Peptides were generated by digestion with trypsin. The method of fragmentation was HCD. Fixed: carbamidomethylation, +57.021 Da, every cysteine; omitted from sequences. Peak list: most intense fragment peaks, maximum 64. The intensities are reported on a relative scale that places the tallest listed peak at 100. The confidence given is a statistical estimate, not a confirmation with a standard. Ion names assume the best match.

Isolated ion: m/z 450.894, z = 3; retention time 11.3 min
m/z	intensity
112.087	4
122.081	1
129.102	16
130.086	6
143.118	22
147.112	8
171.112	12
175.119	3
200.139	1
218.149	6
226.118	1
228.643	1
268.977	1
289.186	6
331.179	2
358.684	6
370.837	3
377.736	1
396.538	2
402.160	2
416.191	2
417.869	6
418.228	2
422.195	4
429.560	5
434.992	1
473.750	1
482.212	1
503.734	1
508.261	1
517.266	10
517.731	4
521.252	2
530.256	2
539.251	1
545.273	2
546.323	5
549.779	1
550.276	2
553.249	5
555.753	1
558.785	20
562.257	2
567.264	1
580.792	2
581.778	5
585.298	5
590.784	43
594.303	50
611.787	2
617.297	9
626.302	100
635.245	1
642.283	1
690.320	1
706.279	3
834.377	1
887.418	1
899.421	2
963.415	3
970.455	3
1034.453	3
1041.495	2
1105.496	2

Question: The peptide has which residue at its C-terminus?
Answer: Lysine, i.e. K.

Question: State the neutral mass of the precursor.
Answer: 1349.660 Da = 3 × (m/z − 1.00728).

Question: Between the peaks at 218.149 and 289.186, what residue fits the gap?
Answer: Measured gap 71.037 versus residue mass 71.037: a match to alanine (A).

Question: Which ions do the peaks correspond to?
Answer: 147.112 -> y1, 218.149 -> y2, 289.186 -> y3, 418.228 -> y4, 546.323 -> y5, 331.179 -> y6^2+, 473.750 -> y8^2+, 517.266 -> y9^2+, 590.784 -> y10^2+, 626.302 -> y11^2+, 417.869 -> y11^3+, 171.112 -> b2, 690.320 -> b6, 567.264 -> b10^2+, 129.102 -> y1-H2O, 130.086 -> y1-NH3, 200.139 -> y2-H2O, 508.261 -> y9-H2O^2+, 558.785 -> y10-CH4SO^2+, 581.778 -> y10-H2O^2+, 594.303 -> y11-CH4SO^2+, 617.297 -> y11-H2O^2+, 143.118 -> a2, 429.560 -> parent-CH4SO^3+, 112.087 -> imm(R-NH3)

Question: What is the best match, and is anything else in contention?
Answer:
1. VAM[+15.9949]SREDKEAAK, very high, 99%